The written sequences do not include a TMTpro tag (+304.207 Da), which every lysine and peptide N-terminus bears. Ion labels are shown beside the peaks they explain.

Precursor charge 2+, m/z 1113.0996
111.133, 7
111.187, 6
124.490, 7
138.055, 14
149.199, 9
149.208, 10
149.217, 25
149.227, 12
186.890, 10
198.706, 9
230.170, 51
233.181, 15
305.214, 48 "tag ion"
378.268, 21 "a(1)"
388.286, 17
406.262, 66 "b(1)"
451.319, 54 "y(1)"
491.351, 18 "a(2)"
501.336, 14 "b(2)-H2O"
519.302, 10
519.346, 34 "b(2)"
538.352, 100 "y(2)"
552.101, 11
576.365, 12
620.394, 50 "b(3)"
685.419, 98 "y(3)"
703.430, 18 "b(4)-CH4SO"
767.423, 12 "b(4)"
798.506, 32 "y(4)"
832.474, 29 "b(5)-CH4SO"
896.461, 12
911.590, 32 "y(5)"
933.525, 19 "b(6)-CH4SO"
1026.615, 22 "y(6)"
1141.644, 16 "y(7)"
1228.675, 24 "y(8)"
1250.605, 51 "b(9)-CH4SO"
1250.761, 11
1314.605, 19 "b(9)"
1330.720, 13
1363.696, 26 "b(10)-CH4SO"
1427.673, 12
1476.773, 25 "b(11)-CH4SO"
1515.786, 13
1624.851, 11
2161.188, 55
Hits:
1) TITM(ox)ETSDDLLFSK (0.99)
PTMs: oxidation on M4; Elemental formula: C85[13C]14H163N17[15N]4O33S; Share of listed intensity explained: 70%; Bond coverage: 12 of 13; Source protein: DnaJ heat shock protein family (Hsp40) member C13 (Dnajc13, D4AFX7); Position in protein: 1406-1419; Species: Mus musculus; Observed mass: 2224.185 Da; Stretches of unproven order: E5-T6

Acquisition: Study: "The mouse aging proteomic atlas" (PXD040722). The sample was obtained from Mus musculus. Experimental condition: strain: C57BL/6J; genotype: wild type; mixed in run: ages 6, 15, 24 and 30 months. The protein sample was treated with trypsin for digestion. The experiment used Orbitrap Fusion Lumos as its mass spectrometer.